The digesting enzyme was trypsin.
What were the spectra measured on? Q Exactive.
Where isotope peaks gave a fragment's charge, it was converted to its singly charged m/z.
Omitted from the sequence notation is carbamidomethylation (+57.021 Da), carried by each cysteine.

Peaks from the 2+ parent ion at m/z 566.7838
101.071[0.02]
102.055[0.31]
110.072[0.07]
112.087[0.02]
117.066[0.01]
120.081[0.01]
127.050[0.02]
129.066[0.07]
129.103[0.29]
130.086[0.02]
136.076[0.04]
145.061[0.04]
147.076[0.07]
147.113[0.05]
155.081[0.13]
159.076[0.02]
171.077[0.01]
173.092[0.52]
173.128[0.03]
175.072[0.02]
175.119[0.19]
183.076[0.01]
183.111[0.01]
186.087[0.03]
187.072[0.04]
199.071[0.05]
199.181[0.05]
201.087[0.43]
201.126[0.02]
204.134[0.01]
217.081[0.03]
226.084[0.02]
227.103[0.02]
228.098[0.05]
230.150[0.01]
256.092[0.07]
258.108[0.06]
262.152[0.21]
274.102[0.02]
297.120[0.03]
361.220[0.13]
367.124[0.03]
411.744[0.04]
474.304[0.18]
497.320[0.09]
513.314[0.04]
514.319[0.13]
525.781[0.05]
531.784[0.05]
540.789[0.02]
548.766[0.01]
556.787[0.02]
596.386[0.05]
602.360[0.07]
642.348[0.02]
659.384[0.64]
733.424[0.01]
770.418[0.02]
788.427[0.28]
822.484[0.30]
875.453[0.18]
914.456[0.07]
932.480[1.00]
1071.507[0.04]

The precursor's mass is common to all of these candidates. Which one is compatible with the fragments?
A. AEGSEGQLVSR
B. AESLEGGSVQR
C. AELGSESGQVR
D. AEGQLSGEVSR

Answer: A

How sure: 99%
Fragment ions: 101.071 is Imm-Q; 102.055 is Imm-E; 112.087 is Imm-R-17; 117.066 is int GS-28; 127.050 is int GS-18; 145.061 is int GS; 159.076 is int EG-28; 173.092 is a2; 175.119 is y1; 183.076 is b2-18; 186.087 is int GQ; 187.072 is int EG; 199.071 is int SE-18; 201.087 is b2; 217.081 is int SE; 256.092 is int EGS-18; 258.108 is b3; 262.152 is y2; 274.102 is int EGS; 361.220 is y3; 474.304 is y4; 602.360 is y5; 659.384 is y6; 770.418 is y7-18; 788.427 is y7; 875.453 is y8; 932.480 is y9